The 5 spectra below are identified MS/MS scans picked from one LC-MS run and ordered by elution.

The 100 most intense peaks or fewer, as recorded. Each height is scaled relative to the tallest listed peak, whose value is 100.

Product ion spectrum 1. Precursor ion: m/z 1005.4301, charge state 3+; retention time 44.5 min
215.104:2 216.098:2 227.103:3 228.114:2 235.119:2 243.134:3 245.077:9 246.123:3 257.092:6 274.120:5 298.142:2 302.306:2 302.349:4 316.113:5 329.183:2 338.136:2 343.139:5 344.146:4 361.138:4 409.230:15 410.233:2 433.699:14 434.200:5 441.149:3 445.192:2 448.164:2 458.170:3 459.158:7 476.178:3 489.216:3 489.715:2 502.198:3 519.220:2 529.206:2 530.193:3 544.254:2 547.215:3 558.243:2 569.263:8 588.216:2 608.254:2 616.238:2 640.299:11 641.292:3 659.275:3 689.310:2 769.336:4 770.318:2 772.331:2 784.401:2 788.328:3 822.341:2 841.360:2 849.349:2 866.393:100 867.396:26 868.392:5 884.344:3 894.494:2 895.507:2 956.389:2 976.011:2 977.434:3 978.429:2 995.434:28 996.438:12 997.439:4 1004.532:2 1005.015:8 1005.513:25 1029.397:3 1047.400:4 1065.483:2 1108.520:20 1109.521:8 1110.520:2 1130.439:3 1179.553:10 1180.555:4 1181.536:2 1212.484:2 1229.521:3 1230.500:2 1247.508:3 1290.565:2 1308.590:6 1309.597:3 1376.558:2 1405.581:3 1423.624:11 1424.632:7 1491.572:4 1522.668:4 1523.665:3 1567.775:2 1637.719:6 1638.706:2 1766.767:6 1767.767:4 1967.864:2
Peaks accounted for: 409.23 is y3 | 569.26 is y4 | 640.30 is y5 | 769.34 is y6 | 866.39 is y7 | 433.70 is y7²⁺ | 995.43 is y8 | 1108.52 is y9 | 1179.55 is y10 | 1308.59 is y11 | 1423.62 is y12 | 1522.67 is y13 | 1637.72 is y14 | 1766.77 is y15 | 1065.48 is y18²⁺ | 274.12 is b2 | 476.18 is b4 | 547.22 is b5 | 884.34 is b8 | 1047.40 is b9 | 1247.51 is b11 | 1376.56 is b12 | 1491.57 is b13 | 849.35 is y7-NH3 | 977.43 is y8-H2O | 489.22 is y8-H2O²⁺ | 1290.57 is y11-H2O | 1181.54 is y20-H2O²⁺ | 1405.58 is y25-NH3²⁺ | 343.14 is b3-H2O | 458.17 is b4-H2O | 529.21 is b5-H2O | 616.24 is b6-H2O | 1029.40 is b9-H2O | 1130.44 is b10-H2O | 1229.52 is b11-H2O | 246.12 is a2 | 519.22 is a5 | 215.10 is DV internal | 227.10 is EP internal | 235.12 is PH internal | 243.13 is LE internal | 245.08 is ED internal | 316.11 is DEA internal | 338.14 is SSY internal | 344.15 is VED internal | 361.14 is SSDA internal | 445.19 is TVED internal | 410.23 is y3 M+1 | 434.20 is y7²⁺ M+1 | 489.72 is y8-H2O²⁺ M+1 | 867.40 is y7 M+1 | 868.39 is y7 M+2 | 978.43 is y8-H2O M+1 | 996.44 is y8 M+1 | 997.44 is y8 M+2 | 1109.52 is y9 M+1 | 1110.52 is y9 M+2 | 1180.56 is y10 M+1 | 1309.60 is y11 M+1 | 1424.63 is y12 M+1 | 1523.67 is y13 M+1 | 1767.77 is y15 M+1
Ranking:
#1 WSSDASSYYTVEDVDEALEPEAC(+57.02)PHR with an M+1 precursor - 0.99
Modified residues: carbamidomethylation on C23 | Elemental formula: C129H185N33O49S

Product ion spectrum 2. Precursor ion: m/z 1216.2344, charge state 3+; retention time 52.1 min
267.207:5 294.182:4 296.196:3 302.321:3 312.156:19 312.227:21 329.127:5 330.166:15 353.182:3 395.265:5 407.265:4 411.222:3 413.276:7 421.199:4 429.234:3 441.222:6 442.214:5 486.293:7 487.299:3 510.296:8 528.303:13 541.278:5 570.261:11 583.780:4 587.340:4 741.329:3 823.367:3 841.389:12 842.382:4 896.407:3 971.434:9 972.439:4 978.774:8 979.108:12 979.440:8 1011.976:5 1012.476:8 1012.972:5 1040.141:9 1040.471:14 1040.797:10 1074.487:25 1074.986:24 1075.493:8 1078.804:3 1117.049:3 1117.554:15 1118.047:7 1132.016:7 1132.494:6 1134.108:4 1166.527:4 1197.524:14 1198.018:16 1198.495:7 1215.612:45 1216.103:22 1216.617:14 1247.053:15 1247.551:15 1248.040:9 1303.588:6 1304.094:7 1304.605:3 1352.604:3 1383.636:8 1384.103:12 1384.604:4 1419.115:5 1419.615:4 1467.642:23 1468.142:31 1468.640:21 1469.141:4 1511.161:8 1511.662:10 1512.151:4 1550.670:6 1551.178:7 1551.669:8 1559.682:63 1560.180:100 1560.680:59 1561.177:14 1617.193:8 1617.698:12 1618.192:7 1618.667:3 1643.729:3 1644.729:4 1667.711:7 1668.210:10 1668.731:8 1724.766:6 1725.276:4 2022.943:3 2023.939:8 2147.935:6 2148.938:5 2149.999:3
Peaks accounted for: 441.22 is y3 | 570.26 is y4 | 841.39 is y6 | 421.20 is y6²⁺ | 583.78 is y9²⁺ | 1352.60 is y11 | 741.33 is y12²⁺ | 1644.73 is y13 | 896.41 is y14²⁺ | 2147.94 is y18 | 1074.49 is y18²⁺ | 1132.02 is y19²⁺ | 1197.52 is y20²⁺ | 1247.05 is y21²⁺ | 1303.59 is y22²⁺ | 1383.64 is y23²⁺ | 1419.12 is y24²⁺ | 1467.64 is y25²⁺ | 1511.16 is y26²⁺ | 1559.68 is y27²⁺ | 1617.19 is y28²⁺ | 1667.71 is y29²⁺ | 312.23 is b3 | 413.28 is b4 | 528.30 is b5 | 823.37 is y6-H2O | 1550.67 is y27-H2O²⁺ | 395.27 is b4-H2O | 510.30 is b5-H2O | 312.16 is LTD-H2O internal | 329.13 is PAC(+57.02) internal | 330.17 is LTD internal | 353.18 is PSPA internal | 429.23 is VLTD internal | 442.21 is PAC(+57.02)I internal | 541.28 is PAC(+57.02)IV internal | 1074.99 is y18²⁺ M+1 | 1075.49 is y18²⁺ M+2 | 1198.02 is y20²⁺ M+1 | 1247.55 is y21²⁺ M+1 | 1304.09 is y22²⁺ M+1 | 1304.61 is y22²⁺ M+2 | 1419.62 is y24²⁺ M+1 | 1468.14 is y25²⁺ M+1 | 1468.64 is y25²⁺ M+2 | 1469.14 is y25²⁺ M+3 | 1511.66 is y26²⁺ M+1 | 1512.15 is y26²⁺ M+2 | 1551.18 is y27-H2O²⁺ M+1 | 1551.67 is y27-H2O²⁺ M+2 | 1560.18 is y27²⁺ M+1 | 1560.68 is y27²⁺ M+2 | 1561.18 is y27²⁺ M+3 | 1617.70 is y28²⁺ M+1 | 1618.19 is y28²⁺ M+2 | 1668.21 is y29²⁺ M+1 | 2148.94 is y18 M+1
Ranking:
#1 VVLTDPSPAC(+57.02)IVMDGGEIFYEGEPIDRDEHER with an M+1 precursor - 0.99
Modified residues: carbamidomethylation on C10 | Elemental formula: C157H241N41O55S2

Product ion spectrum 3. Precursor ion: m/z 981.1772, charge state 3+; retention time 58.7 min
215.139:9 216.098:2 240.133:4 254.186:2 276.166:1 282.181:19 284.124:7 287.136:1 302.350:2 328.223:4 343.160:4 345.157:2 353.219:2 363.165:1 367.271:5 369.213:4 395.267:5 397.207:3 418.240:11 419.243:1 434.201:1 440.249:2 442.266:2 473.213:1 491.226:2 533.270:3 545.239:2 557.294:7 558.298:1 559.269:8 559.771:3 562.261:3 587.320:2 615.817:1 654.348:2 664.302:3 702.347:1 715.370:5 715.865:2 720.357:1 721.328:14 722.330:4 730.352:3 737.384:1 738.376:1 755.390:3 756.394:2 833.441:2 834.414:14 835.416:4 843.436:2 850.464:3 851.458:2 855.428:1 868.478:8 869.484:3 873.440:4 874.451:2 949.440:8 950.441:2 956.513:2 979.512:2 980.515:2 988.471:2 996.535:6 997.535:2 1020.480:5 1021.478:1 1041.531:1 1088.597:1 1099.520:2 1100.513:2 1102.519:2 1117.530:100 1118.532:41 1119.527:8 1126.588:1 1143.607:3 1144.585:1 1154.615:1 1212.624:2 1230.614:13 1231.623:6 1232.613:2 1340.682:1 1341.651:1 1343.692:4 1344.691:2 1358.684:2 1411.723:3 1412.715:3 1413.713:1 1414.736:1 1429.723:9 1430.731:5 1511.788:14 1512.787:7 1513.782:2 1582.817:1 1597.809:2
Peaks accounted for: 276.17 is y2 | 418.24 is y4 | 533.27 is y5 | 664.30 is y6 | 721.33 is y7 | 834.41 is y8 | 949.44 is y9 | 1020.48 is y10 | 1117.53 is y11 | 559.27 is y11²⁺ | 615.82 is y12²⁺ | 1343.69 is y13 | 1414.74 is y14 | 1511.79 is y15 | 1582.82 is y16 | 215.14 is b2 | 328.22 is b3 | 442.27 is b4 | 557.29 is b5 | 654.35 is b6 | 755.39 is b7 | 868.48 is b8 | 996.54 is b9 | 1143.61 is b10 | 1358.68 is b12 | 1429.72 is b13 | 1597.81 is b15 | 1099.52 is y11-H2O | 737.38 is b7-H2O | 850.46 is b8-H2O | 979.51 is b9-NH3 | 1126.59 is b10-NH3 | 1212.62 is b11-H2O | 1340.68 is b12-H2O | 1411.72 is b13-H2O | 1412.72 is b13-NH3 | 216.10 is SQ internal | 240.13 is APA internal | 282.18 is PAL internal | 284.12 is PAD internal | 287.14 is SQA internal | 343.16 is LND internal | 345.16 is QFS-H2O internal | 353.22 is APAL internal | 363.17 is QFS internal | 395.27 is PALL internal | 397.21 is LPAD internal | 434.20 is FSQA internal | 440.25 is PTIQ internal | 491.23 is QFSQ internal | 587.32 is PTIQF internal | 419.24 is y4 M+1 | 558.30 is b5 M+1 | 559.77 is y11²⁺ M+1 | 722.33 is y7 M+1 | 756.39 is b7 M+1 | 835.42 is y8 M+1 | 869.48 is b8 M+1 | 950.44 is y9 M+1 | 980.52 is b9-NH3 M+1 | 997.54 is b9 M+1 | 1021.48 is y10 M+1 | 1118.53 is y11 M+1 | 1119.53 is y11 M+2 | 1344.69 is y13 M+1 | 1413.71 is b13-NH3 M+1 | 1430.73 is b13 M+1 | 1512.79 is y15 M+1 | 1513.78 is y15 M+2
Ranking:
#1 TLLNDPTIQFSQAPALLPADIGMDAATR with an M+1 precursor - 0.99
Modified residues: none | Elemental formula: C129H210N34O42S | Source protein: GTP-binding nuclear protein (QR46_3128, A0A132NSD0) | Location: 180-207

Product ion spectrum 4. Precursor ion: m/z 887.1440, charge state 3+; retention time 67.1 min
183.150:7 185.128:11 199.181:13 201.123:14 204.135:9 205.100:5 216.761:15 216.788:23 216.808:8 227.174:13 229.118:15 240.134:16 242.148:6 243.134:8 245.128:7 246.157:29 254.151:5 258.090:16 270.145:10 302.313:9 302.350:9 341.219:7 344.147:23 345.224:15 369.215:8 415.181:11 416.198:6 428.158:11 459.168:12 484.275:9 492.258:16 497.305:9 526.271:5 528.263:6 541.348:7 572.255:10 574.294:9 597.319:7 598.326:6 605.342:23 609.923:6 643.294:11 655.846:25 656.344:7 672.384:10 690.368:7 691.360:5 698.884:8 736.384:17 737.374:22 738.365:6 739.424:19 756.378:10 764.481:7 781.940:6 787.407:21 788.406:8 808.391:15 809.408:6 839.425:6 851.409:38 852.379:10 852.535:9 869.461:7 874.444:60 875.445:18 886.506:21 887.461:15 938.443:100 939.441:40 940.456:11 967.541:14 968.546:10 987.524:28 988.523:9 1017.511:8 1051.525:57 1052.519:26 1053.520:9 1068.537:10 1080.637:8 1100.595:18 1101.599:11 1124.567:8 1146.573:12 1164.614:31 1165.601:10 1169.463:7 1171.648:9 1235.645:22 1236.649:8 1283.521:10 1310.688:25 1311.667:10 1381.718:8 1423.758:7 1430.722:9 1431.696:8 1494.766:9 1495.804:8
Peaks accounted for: 246.16 is y2 | 345.22 is y3 | 492.26 is y4 | 605.34 is y5 | 736.38 is y6 | 851.41 is y7 | 938.44 is y8 | 1051.53 is y9 | 526.27 is y9²⁺ | 1164.61 is y10 | 1235.65 is y11 | 243.13 is b2 | 739.42 is b7 | 967.54 is b9 | 484.28 is b9²⁺ | 1080.64 is b10 | 1310.69 is b12 | 655.85 is b12²⁺ | 1423.76 is b13 | 541.35 is y5-CH4SO | 672.38 is y6-CH4SO | 787.41 is y7-CH4SO | 874.44 is y8-CH4SO | 987.52 is y9-CH4SO | 574.29 is y10-NH3²⁺ | 1171.65 is y11-CH4SO | 270.15 is PTA internal | 344.15 is DID internal | 369.22 is PTAV internal | 415.18 is DDIA internal | 459.17 is DIDD internal | 597.32 is PTAVLD internal | 598.33 is PTAVLD internal M+1 | 656.34 is b12²⁺ M+1 | 788.41 is y7-CH4SO M+1 | 875.45 is y8-CH4SO M+1 | 939.44 is y8 M+1 | 968.55 is b9 M+1 | 988.52 is y9-CH4SO M+1 | 1052.52 is y9 M+1 | 1053.52 is y9 M+2 | 1236.65 is y11 M+1
Ranking:
#1 IEKPTAVLDIDDIALLSDMLM(+15.99)VAR with an M+1 precursor - 0.99
Modified residues: oxidation on M21 | Elemental formula: C116H200N28O38S2 | Source protein: Pyruvate kinase (QR46_0195, A0A132P076) | Location: 266-289

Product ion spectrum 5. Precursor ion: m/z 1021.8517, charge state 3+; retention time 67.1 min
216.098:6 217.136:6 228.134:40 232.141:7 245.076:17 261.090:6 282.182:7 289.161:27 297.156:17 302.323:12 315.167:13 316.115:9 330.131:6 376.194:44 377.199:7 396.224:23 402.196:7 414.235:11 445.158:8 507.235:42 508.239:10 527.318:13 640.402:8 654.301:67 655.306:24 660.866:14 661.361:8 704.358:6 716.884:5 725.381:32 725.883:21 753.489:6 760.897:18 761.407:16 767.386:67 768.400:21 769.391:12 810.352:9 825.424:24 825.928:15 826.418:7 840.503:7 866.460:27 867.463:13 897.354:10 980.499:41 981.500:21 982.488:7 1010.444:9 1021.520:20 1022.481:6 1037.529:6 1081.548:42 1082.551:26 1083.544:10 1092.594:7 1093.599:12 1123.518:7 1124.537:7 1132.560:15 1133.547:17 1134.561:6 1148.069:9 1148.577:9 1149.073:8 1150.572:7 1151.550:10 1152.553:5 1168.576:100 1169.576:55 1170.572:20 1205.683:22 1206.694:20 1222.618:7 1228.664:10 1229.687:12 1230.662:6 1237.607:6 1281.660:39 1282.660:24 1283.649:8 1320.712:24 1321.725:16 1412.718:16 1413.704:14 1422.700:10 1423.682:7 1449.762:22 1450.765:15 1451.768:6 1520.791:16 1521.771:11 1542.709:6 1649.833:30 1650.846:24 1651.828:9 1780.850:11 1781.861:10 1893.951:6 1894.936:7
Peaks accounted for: 232.14 is y2 | 289.16 is y3 | 376.19 is y4 | 507.24 is y5 | 654.30 is y6 | 767.39 is y7 | 866.46 is y8 | 980.50 is y9 | 1081.55 is y10 | 1168.58 is y11 | 1281.66 is y12 | 1412.72 is y13 | 228.13 is b2 | 315.17 is b3 | 414.24 is b4 | 527.32 is b5 | 640.40 is b6 | 753.49 is b7 | 840.50 is b8 | 1092.59 is b10 | 1205.68 is b11 | 1320.71 is b12 | 660.87 is b12²⁺ | 1449.76 is b13 | 725.38 is b13²⁺ | 1520.79 is b14 | 760.90 is b14²⁺ | 1649.83 is b15 | 825.42 is b15²⁺ | 1780.85 is b16 | 1893.95 is b17 | 1148.07 is b21²⁺ | 1150.57 is y11-H2O | 1151.55 is y11-NH3 | 297.16 is b3-H2O | 396.22 is b4-H2O | 982.49 is b18-NH3²⁺ | 216.10 is TN internal | 245.08 is DE internal | 261.09 is EM internal | 316.12 is DEA internal | 330.13 is EAE internal | 402.20 is STNV internal | 445.16 is DEAE internal | 377.20 is y4 M+1 | 508.24 is y5 M+1 | 655.31 is y6 M+1 | 725.88 is b13²⁺ M+1 | 825.93 is b15²⁺ M+1 | 867.46 is y8 M+1 | 981.50 is y9 M+1 | 1082.55 is y10 M+1 | 1093.60 is b10 M+1 | 1148.58 is b21²⁺ M+1 | 1149.07 is b21²⁺ M+2 | 1152.55 is y11-NH3 M+1 | 1169.58 is y11 M+1 | 1170.57 is y11 M+2 | 1206.69 is b11 M+1 | 1282.66 is y12 M+1 | 1321.73 is b12 M+1 | 1450.77 is b13 M+1 | 1451.77 is b13 M+2 | 1650.85 is b15 M+1 | 1781.86 is b16 M+1
Ranking:
#1 NISVILISHDLDEAEMLSTNVLFMSGGR with an M+2 precursor - 0.99
Modified residues: none | Elemental formula: C132H217N35O44S2 | Source protein: ABC transporter/ ATP-binding protein (QR46_1146, A0A132NYT2) | Location: 726-753

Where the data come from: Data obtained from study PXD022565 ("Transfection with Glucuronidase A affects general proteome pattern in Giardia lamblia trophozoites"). Sample: Giardia duodenalis assemblage B. The sample: strain: WBC6; material: trophozoites; genotype: wild type (untransfected); medium: modified TYI-S-33. Digestion enzyme: trypsin. Instrument and fragmentation method: Q Exactive HF, HCD.